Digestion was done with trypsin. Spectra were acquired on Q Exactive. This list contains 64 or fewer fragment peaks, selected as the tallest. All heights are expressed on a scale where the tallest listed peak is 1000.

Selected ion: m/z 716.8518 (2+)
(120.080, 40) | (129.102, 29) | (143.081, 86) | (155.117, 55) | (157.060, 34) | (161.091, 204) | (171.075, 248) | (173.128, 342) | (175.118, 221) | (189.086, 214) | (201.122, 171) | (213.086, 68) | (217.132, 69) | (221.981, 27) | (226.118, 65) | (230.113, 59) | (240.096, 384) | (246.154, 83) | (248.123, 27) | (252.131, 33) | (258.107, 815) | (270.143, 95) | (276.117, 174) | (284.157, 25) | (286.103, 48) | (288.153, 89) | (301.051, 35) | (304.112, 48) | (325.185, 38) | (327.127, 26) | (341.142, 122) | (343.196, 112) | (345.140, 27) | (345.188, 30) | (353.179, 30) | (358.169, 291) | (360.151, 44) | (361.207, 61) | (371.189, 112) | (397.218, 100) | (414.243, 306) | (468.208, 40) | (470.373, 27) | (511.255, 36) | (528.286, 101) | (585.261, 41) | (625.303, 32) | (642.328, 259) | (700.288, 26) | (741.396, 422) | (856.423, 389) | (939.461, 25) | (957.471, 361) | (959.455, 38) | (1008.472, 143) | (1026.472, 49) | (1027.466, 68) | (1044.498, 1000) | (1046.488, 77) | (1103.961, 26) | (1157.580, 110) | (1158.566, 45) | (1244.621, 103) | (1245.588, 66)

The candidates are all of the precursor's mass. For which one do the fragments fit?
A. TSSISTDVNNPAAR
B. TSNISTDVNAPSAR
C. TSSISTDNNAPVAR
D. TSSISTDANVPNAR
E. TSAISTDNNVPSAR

A - TSSISTDVNNPAAR.

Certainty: 0.99
Interpreted peaks:
1044.498: y10
258.107: b3-H2O
741.396: y7
856.423: y8
957.471: y9
173.128: SI-CO internal
414.243: y4
642.328: y6
171.075: b2-H2O
175.118: y1
189.086: b2
161.091: a2
276.117: b3
201.122: SI internal
371.189: b4-H2O
1157.580: y11
1244.621: y12
528.286: y5
397.218: y4-NH3
270.143: SSI-H2O internal
288.153: SSI internal
143.081: AA internal
246.154: y2
1027.466: y10-NH3
286.103: STD-H2O internal
304.112: STD internal
511.255: y5-NH3
625.303: y6-NH3
248.123: a3
939.461: y9-H2O